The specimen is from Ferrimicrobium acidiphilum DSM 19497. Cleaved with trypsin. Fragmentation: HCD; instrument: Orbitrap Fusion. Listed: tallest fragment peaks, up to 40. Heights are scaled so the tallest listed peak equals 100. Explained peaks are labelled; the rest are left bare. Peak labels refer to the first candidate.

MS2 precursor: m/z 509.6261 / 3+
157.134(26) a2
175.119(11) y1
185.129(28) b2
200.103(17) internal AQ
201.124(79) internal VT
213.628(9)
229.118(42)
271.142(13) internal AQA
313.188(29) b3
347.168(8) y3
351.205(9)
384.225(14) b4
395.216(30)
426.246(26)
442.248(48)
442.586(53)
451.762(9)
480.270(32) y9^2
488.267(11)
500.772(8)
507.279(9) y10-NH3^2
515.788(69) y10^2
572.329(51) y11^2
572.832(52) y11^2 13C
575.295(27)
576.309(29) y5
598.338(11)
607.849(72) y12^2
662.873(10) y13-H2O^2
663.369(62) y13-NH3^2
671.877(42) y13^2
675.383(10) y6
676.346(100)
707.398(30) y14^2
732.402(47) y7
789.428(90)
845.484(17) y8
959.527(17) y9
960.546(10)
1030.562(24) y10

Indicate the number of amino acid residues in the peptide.
It contains 15 residues.

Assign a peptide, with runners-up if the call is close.
LAQALANLGVTKGDR 0.99
Apparently also in the isolation window: NLLTSHGFK [z=2] - y3 at 351.205, y4 at 488.267, y5 at 575.295, y6 at 676.346, y7 at 789.428